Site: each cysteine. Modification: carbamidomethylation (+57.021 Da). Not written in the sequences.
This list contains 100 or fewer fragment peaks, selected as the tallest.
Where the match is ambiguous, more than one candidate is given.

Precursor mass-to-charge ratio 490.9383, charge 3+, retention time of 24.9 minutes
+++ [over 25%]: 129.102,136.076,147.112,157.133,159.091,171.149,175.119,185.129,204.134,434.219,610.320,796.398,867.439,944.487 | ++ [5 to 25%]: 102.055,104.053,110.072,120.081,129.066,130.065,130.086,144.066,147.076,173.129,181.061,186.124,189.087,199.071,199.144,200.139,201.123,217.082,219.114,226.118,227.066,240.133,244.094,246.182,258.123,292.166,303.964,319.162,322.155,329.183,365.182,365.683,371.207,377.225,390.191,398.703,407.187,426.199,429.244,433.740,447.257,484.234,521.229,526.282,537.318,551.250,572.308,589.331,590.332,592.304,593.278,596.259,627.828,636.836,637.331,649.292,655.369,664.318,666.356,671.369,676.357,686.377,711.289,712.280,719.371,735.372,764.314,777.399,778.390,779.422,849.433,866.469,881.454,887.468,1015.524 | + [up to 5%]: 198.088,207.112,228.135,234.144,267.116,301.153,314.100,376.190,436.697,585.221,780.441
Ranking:
- VVEKAGPAENVMVK	very high
PTMs: none
Matched intensity: 24%
Backbone bonds with an ion: 11 of 13
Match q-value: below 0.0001
Protein: Myosin-binding protein C, fast-type (Mybpc2, Q5XKE0)
Position in protein: 924-937
Measured neutral mass: 1469.793 Da
Residues whose order the peaks leave open: P7-A8, N10-V11
Fragment matches: [(102.055, "Imm-E"), (104.053, "Imm-M"), (129.102, "y1-H2O"), (130.086, "y1-NH3"), (147.112, "y1"), (171.149, "a2"), (199.144, "b2"), (246.182, "y2"), (377.225, "y3"), (572.308, "y11++"), (590.332, "y5"), (627.828, "y12-H2O++"), (636.836, "y12++"), (686.377, "y13++"), (719.371, "y6"), (887.468, "y8"), (944.487, "y9"), (1015.524, "y10")]

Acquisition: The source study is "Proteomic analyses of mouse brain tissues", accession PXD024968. This one is from Mus musculus. Proteolytic enzyme: trypsin. Peptides were fragmented with HCD and the spectra were recorded on Q Exactive HF.